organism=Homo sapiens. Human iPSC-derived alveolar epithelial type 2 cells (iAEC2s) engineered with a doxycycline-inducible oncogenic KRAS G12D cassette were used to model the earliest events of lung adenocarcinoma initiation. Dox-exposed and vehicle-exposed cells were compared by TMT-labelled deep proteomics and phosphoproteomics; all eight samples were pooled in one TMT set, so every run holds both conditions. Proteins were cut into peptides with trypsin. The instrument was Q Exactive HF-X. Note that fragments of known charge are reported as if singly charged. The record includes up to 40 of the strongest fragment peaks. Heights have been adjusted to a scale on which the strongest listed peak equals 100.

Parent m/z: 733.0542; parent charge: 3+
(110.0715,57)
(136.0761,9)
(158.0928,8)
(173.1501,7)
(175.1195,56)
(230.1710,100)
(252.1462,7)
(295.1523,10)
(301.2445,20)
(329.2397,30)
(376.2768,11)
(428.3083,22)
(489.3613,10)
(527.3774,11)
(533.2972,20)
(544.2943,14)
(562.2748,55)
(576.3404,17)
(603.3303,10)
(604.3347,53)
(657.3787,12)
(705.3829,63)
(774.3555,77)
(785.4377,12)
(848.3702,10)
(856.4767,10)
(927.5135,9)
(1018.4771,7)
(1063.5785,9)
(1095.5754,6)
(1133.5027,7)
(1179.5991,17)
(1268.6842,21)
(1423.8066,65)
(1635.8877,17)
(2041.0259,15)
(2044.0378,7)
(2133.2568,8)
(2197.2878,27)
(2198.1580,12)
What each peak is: y1 +R (175.1195), y4 +SYH (562.2748), y6 +PD (774.3555), b1 +[+229.1629]-V (329.2397), b2 +V (428.3083), b3 +V (527.3774), b8 (1423.8066), b10 +PD (1635.8877), y1-NH3 (158.0928), y2-NH3 (295.1523), a1 (301.2445), imm. H (110.0715), imm. Y (136.0761), cleaved tag (230.1710)
Rank 1: [+229.1629]-VVVTK[+229.1629]YC[+57.0215]DPDSYHR (0.90)
Modified residues: a TMT 6/10/11-plex tag on the N-terminus, a TMT 6/10/11-plex tag on K5 and carbamidomethylation on C7; Chemical formula: C92[13C]8H155N23[15N]2O28S; Backbone bonds with an ion: 6 of 13; Protein: Splicing factor U2AF 65 kDa subunit (U2AF2, P26368); Species: Homo sapiens